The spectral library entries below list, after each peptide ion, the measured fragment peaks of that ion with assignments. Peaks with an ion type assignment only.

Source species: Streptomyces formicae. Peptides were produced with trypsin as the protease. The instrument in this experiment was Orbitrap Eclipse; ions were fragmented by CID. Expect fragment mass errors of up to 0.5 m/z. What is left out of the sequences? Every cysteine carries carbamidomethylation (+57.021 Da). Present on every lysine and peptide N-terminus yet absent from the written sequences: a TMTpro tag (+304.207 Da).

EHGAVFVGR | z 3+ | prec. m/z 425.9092
175.14 2 y1+
232.14 5 y2+
286.16 41 b2++
289.19 3 y5++
314.65 64 b3++
331.13 19 y3+
350.19 100 b4++
399.74 61 b5++
420.02 17 parent-H2O+++
434.25 27 b1+
435.23 3 b1+ M+1
473.34 15 b6++
478.32 68 y4+
479.30 10 y4+ M+1
522.83 4 b7++
551.34 3 b8++
571.33 9 b2+
577.35 49 y5+
578.35 11 y5+ M+1
648.41 17 y6+
649.35 4 y6+ M+1
699.33 2 b4+
705.46 36 y7+
706.44 10 y7+ M+1
Est. probability: 0.99